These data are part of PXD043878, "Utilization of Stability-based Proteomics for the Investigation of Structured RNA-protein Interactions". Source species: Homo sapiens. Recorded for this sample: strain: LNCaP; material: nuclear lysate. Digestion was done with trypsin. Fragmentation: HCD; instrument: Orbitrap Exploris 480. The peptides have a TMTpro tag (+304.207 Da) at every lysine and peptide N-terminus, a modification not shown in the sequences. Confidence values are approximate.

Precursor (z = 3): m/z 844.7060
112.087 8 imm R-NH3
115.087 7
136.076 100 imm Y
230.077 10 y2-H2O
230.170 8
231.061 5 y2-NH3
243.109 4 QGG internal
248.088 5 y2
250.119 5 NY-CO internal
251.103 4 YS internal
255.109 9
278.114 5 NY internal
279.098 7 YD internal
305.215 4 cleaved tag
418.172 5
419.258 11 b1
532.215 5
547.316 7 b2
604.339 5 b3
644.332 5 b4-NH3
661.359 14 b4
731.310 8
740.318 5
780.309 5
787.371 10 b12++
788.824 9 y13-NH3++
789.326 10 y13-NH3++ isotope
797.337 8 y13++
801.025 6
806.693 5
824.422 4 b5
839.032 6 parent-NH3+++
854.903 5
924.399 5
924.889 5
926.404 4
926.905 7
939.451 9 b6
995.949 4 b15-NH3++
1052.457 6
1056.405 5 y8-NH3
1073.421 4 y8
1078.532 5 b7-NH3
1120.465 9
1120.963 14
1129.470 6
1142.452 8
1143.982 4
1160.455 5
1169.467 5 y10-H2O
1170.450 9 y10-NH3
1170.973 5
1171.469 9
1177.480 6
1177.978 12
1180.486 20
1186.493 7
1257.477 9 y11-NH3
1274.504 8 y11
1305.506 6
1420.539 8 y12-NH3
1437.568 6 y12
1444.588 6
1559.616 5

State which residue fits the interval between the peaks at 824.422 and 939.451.
A residue mass of 115.027, that of aspartate (D), matches the observed gap of 115.029.

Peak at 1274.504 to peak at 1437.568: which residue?
The gap is 163.064, which matches tyrosine (Y), residue mass 163.063.

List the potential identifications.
{"NQGGYDRYSGGNYRDNYDN": "99%"}

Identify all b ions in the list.
b1, b2, b3, b4, b5, b6 and b12.

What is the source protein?
RNA-binding protein 3 (RBM3, P98179), residues 139 to 157.

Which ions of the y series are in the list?
y2, y8, y11, y12 and y13.

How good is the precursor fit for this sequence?
Referenced to the computed m/z of 844.7080, the error is -2.4 ppm.